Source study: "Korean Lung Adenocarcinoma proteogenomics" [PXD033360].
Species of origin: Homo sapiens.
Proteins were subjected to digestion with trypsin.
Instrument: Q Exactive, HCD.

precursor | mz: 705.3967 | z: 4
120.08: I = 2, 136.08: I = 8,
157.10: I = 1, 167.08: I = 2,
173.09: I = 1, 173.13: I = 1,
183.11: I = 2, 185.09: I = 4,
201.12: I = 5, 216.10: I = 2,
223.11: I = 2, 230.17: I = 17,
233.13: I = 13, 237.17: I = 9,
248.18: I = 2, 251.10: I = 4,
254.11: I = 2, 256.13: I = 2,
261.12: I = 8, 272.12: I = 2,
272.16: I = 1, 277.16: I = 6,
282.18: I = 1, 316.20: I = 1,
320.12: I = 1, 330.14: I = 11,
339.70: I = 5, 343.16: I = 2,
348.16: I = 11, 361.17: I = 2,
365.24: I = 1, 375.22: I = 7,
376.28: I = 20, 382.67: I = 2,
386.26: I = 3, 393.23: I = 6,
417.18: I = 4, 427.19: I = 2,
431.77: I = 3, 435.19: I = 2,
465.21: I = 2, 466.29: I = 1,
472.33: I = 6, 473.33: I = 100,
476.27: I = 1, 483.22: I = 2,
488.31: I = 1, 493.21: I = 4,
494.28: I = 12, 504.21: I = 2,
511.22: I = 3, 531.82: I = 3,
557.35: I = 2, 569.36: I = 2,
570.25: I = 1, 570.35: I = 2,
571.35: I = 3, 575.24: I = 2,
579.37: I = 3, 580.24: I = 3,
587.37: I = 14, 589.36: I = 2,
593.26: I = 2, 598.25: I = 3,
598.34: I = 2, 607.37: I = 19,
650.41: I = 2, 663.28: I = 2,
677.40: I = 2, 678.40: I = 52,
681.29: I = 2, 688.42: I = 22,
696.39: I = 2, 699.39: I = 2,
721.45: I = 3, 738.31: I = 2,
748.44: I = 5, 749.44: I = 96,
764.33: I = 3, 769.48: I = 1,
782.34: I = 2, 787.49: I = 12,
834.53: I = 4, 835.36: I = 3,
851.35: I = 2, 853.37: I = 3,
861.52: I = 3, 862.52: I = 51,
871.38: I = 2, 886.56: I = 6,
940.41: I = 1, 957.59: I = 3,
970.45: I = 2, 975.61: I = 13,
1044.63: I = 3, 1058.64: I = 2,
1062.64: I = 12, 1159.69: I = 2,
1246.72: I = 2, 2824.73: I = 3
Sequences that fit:
1) [TMT6plex]-YTIAALLSPYSYSTTAVVTNPK[TMT6plex] (confidence 0.99)
Theoretical neutral mass: 2817.5570 Da
Matched intensity: 83%
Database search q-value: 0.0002
From protein: Transthyretin (TTR, P02766)
Position in protein: 125-146
Precursor neutral mass: 2817.558 Da
What each peak is:
376.28,y1 +K[TMT6plex]
473.33,y2 +P
237.17,y2++
587.37,y3 +N
688.42,y4 +T
787.49,y5 +V
886.56,y6 +V
957.59,y7 +A
1058.64,y8 +T
1246.72,y10 +ST
393.23,b1 +[TMT6plex]-Y
494.28,b2 +T
607.37,b3 +I
678.40,b4 +A
749.44,b5 +A
862.52,b6 +L
975.61,b7 +L
1062.64,b8 +S
1159.69,b9 +P
569.36,y3-H2O
570.35,y3-NH3
769.48,y5-H2O
571.35,y9-H2O++
696.39,y11-H2O++
476.27,b2-H2O
589.36,b3-H2O
1044.63,b8-H2O
365.24,a1
466.29,a2
579.37,a3
650.41,a4
721.45,a5
834.53,a6
157.10,SP-CO internal
167.08,SP-H2O internal
173.09,TA internal
173.13,LS-CO internal
183.11,LS-H2O internal
185.09,SP internal
201.12,LS internal
216.10,TN internal
223.11,YS-CO internal
233.13,PY-CO internal
251.10,YS internal
261.12,PY internal
272.16,TAV internal
330.14,SPY-H2O internal
348.16,SPY internal
361.17,STTA internal
435.19,SPYS internal
511.22,PYSY internal
598.25,PYSYS internal
136.08,immonium Y
230.17,whole tag